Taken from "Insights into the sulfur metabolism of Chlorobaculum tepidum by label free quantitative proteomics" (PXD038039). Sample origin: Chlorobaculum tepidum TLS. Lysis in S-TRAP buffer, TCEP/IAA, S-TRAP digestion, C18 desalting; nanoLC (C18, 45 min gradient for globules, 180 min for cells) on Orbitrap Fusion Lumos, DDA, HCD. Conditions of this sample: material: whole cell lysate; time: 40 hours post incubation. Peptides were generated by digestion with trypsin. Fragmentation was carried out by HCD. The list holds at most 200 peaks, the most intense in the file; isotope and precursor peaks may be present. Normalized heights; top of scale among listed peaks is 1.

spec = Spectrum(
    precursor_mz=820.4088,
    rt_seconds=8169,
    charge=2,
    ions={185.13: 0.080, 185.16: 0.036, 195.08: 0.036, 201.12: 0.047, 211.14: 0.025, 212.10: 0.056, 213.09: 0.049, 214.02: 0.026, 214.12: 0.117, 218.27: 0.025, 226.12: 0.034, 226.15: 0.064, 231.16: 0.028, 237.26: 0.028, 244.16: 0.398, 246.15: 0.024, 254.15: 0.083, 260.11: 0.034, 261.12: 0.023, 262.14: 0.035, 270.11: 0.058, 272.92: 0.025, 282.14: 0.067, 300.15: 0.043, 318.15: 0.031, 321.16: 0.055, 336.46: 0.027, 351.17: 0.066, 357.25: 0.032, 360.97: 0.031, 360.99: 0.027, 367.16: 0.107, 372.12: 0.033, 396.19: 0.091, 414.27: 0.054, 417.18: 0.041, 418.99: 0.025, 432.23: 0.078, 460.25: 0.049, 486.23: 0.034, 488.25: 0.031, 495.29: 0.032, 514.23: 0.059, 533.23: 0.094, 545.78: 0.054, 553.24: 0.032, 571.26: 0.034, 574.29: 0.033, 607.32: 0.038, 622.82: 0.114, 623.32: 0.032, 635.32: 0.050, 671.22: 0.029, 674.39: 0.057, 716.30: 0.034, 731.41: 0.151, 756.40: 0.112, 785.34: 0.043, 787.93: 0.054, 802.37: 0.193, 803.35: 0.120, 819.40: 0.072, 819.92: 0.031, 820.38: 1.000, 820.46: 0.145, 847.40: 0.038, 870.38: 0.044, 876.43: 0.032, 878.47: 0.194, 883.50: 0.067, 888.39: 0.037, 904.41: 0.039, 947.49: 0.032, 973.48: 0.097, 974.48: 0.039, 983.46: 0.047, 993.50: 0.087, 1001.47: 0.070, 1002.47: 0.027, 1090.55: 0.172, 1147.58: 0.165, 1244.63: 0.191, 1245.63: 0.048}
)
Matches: {"(-17.03)-QAVNPGPDFGPYGLPK": "99%"}
Mods: cyclisation to pyroglutamate on the N-terminus; Monoisotopic mass: 1638.8042 Da; Matched intensity: 44%; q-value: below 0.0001; Source protein: Oxidoreductase, short-chain dehydrogenase/reductase family (CT1774, Q8KBL2); Residues: 581-596; Protein's organism: Chlorobaculum tepidum; Neutral mass: 1638.803 Da; Residues the ladder does not order: Q1-V3, P11-Y12, P15-K16
Assigned peaks:
- LP internal, 211.14
- NP internal, 212.10
- PD internal, 213.09
- VN internal, 214.12
- y2-H2O, 226.15
- y2, 244.16
- a3, 254.15
- PY internal, 261.12
- GPD internal, 270.11
- b3, 282.14
- GPY internal, 318.15
- y3, 357.25
- PGPD internal, 367.16
- b4, 396.19
- y4, 414.27
- GPDF internal, 417.18
- y9-H2O²⁺, 488.25
- PGPDF internal, 514.23
- b6-NH3, 533.23
- y10²⁺, 545.78
- y11²⁺, 574.29
- y12²⁺, 622.82
- y12²⁺ isotope, 623.32
- y6, 674.39
- y7, 731.41
- y8, 878.47
- y9, 993.50
- y10, 1090.55
- y11, 1147.58
- y12, 1244.63
- y12 isotope, 1245.63